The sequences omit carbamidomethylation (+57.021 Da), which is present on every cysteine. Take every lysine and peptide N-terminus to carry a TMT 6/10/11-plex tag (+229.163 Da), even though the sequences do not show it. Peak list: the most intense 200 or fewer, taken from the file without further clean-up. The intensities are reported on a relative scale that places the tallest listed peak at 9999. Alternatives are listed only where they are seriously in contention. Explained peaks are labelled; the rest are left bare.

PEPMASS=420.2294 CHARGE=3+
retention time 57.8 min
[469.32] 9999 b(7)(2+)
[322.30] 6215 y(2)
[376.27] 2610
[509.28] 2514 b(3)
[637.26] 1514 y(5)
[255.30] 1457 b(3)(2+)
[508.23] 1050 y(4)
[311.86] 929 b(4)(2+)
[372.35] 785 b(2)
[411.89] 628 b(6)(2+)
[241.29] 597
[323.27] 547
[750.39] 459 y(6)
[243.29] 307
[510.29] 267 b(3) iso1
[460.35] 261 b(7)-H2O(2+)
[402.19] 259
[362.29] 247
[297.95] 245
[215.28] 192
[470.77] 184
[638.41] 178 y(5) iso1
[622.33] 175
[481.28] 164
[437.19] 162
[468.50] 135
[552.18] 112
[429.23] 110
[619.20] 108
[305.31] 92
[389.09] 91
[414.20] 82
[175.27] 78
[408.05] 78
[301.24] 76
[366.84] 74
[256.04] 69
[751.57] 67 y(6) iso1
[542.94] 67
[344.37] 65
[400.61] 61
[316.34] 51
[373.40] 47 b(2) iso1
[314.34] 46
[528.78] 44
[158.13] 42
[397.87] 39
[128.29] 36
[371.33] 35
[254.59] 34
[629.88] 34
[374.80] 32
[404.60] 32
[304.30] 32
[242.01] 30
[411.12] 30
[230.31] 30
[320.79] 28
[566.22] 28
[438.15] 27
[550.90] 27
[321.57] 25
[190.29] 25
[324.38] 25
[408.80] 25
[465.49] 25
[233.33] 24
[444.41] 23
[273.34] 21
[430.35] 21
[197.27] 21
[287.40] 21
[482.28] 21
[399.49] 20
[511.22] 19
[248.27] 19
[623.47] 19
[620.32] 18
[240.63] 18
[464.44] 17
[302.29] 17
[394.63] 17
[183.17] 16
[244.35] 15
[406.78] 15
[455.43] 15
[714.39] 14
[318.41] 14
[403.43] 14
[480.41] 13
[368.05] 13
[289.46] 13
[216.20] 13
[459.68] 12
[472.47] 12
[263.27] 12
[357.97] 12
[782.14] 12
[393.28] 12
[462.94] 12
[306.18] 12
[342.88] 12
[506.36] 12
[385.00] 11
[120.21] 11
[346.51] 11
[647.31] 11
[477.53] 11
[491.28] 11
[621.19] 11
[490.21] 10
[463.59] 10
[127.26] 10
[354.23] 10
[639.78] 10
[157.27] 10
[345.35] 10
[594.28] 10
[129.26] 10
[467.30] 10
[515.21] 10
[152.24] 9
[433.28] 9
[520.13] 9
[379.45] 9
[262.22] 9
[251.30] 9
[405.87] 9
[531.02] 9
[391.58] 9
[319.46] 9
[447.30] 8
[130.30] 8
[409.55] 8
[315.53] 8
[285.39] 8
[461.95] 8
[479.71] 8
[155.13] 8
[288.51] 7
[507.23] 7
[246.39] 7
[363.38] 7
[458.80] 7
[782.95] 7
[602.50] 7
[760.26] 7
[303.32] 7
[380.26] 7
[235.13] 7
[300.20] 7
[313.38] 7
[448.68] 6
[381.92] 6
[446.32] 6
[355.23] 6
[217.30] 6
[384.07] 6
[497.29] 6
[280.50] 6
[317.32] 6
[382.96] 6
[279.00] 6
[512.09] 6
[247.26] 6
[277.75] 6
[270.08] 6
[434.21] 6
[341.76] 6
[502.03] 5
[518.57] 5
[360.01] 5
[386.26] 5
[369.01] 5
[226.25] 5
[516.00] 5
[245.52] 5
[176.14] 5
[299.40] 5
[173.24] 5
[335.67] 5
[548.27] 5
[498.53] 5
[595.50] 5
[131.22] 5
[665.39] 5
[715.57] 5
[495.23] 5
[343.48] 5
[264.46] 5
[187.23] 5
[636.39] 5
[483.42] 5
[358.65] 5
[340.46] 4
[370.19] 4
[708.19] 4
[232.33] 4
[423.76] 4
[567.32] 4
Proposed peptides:
  AAHLEADFR 99%
Modified residues: only the fixed ones | Mass error: -0.4 ppm | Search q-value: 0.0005 | Protein's organism: Paratrimastix pyriformis | Order taken from the database: A1-A2, F8-R9

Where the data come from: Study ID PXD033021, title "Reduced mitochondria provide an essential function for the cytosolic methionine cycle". The biological source of the sample is Paratrimastix pyriformis. Experimental condition: material: cells; tmt channels: differential centrifugation subcellular fractions (LOPIT). The sample was digested using trypsin. Setup: Orbitrap Fusion, CID. Fragment masses are of low resolution, good to about 0.5 m/z.